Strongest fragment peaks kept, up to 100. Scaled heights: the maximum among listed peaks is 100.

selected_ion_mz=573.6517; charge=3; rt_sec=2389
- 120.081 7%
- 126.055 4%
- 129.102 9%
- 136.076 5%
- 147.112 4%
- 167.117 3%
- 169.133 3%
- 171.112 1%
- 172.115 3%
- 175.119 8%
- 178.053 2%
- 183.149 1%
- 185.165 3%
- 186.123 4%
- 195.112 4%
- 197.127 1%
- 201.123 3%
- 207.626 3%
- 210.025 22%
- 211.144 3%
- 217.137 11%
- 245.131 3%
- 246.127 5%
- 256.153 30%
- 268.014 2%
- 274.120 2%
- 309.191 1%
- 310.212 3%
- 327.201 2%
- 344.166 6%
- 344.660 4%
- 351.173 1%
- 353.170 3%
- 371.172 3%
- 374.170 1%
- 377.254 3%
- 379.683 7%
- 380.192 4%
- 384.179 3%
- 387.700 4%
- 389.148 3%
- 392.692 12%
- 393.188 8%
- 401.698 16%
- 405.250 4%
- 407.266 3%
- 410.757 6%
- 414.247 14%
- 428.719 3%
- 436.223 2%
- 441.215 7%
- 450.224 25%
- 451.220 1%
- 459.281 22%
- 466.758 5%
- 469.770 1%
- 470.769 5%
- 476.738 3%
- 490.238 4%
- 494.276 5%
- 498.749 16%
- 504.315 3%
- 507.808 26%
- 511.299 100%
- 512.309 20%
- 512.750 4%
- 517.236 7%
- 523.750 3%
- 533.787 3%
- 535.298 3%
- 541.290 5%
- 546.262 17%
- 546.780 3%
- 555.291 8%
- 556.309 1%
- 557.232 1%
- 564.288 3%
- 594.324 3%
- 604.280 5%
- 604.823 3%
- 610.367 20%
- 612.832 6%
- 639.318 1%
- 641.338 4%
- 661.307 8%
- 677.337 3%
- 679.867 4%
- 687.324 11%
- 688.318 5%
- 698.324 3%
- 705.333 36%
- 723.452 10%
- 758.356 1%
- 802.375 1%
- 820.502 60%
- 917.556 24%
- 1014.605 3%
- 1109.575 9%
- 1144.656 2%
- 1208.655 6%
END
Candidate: [Carbamyl]-M[Oxidation]RKETPPPLVPPAAR
Match confidence: weak, 50%
Next best: M[Oxidation]RK[Carbamyl]ETPPPLVPPAAR (very weak, 35%)
Protein: Methylosome protein WDR77 (WDR77, Q9BQA1)
Location: 1-15
What each peak is (first sequence): y1 +R 175.119; y4 +PAA 414.247; y4 2+ 207.626; y5 +P 511.299; y5 2+ 256.153; y6 +V 610.367; y7 +L 723.452; y8 +P 820.502; y8 2+ 410.757; y9 +P 917.556; y9 2+ 459.281; y10 +P 1014.605; y10 2+ 507.808; b4 604.280; b5 +T 705.333; b5 2+ 353.170; b6 2+ +P 401.698; b7 2+ +P 450.224; b8 2+ +P 498.749; b9 +L 1109.575; b9 2+ 555.291; b10 +V 1208.655; b10 2+ 604.823; y5-NH3 494.276; b5-CH4SO 641.338; b5-H2O 687.324; b5-H2O 2+ 344.166; b5-NH3 2+ 344.660; b6-H2O 2+ 392.692; b6-NH3 2+ 393.188; b7-H2O 2+ 441.215; b8-NH3 2+ 490.238; b9-NH3 2+ 546.780; a5 677.337; int. PP-CO 167.117; int. VP-CO 169.133; int. PL-CO 183.149; int. PP 195.112; int. VP 197.127; int. PL 211.144; int. PLV 310.212; int. PPPL 405.250; int. PPLV 407.266; int. PPPLV 504.315

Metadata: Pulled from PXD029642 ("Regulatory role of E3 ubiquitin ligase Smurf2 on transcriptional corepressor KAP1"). Origin (species): Homo sapiens. Experimental condition: strain: HEK293T; material: cells; genotype: FLAG-KAP1 overexpression. Peptides were produced with trypsin as the protease. MS2 spectra: HCD, acquired on Q Exactive.